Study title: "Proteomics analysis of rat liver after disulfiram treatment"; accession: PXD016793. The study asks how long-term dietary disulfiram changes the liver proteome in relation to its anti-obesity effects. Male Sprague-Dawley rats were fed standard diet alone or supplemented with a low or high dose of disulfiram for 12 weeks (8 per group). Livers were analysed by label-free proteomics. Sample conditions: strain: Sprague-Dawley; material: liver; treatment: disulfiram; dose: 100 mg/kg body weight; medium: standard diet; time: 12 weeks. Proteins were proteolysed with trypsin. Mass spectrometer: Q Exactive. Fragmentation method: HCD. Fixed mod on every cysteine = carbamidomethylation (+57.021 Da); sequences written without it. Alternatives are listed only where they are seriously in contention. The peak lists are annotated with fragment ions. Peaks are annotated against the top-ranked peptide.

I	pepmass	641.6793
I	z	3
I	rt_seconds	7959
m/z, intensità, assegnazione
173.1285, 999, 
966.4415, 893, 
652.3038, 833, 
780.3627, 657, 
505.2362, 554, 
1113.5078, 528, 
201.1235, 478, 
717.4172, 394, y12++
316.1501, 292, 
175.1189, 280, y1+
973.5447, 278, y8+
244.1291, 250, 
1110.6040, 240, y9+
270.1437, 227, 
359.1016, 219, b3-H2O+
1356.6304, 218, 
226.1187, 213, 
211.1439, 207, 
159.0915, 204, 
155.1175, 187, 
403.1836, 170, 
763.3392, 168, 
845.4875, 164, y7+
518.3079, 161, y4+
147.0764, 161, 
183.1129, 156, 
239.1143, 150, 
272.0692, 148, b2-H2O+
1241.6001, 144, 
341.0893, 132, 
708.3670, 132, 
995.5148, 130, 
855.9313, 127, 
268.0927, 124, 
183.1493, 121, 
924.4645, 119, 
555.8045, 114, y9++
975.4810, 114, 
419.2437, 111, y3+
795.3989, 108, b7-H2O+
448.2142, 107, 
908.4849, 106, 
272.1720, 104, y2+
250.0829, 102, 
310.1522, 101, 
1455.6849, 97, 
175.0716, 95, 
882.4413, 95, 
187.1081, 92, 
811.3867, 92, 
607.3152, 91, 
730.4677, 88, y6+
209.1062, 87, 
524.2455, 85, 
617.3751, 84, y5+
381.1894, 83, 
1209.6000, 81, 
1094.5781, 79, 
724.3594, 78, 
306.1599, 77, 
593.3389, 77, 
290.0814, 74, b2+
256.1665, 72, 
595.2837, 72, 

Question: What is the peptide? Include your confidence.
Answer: {"ECSIPLLHQDLVVFPR": "99%"}

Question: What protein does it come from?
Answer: Complement factor H (Cfh, Q91YB6), residues 568 to 583.

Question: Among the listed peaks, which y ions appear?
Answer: y1, y2, y3, y4, y5, y6, y7, y8, y9 and y12.

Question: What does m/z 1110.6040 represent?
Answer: m/z 1110.6040 is due to y9+, that is, the last 9 residues (HQDLVVFPR), charge 1+.